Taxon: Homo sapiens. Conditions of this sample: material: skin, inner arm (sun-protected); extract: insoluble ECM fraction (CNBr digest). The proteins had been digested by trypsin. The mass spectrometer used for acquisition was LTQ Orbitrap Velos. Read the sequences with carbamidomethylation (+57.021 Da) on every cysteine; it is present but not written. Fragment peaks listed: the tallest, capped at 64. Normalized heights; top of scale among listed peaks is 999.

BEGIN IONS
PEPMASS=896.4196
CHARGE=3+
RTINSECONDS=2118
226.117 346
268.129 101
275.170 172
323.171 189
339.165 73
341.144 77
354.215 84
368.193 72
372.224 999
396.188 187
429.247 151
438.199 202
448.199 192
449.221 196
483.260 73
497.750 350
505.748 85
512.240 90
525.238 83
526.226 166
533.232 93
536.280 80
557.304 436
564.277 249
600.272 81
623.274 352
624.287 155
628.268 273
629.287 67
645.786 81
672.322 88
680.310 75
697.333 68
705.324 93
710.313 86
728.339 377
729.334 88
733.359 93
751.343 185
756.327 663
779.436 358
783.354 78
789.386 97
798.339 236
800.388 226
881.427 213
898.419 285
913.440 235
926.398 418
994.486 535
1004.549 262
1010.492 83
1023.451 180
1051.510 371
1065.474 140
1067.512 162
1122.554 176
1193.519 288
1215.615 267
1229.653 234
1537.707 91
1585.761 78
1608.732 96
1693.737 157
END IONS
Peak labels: y3 +GAK 275.170 | y4 +P 372.224 | y6 +GQ 557.304 | y7 +D 672.322 | y9 +GA 800.388 | y10++ +P 449.221 | y11 +P 994.486 | y11++ 497.750 | y12 +G 1051.510 | y13 +A 1122.554 | y20++ 881.427 | b8 756.327 | b10 +P(ox)G 926.398 | b11 +P 1023.451 | b13 +P(ox)G 1193.519 | b14++ +P 645.786 | b17++ +AGF 783.354 | b19 +AG 1693.737 | y4-H2O 354.215 | y5-NH3 483.260 | internal QP 226.117 | internal P(ox)GP 268.129 | internal AGPP 323.171 | internal P(ox)GPA 339.165 | internal PGAD 341.144 | internal P(ox)GPAG 396.188 | internal P(ox)GPP(ox)G 438.199 | internal PGADGQ 526.226 | internal P(ox)GDRGE 628.268
Top hit: GAP(ox)GDRGEP(ox)GPP(ox)GPAGFAGPPGADGQPGAK
Match probability: 30%
Competing matches: something unlisted (70%)
Measured neutral mass: 2686.237 Da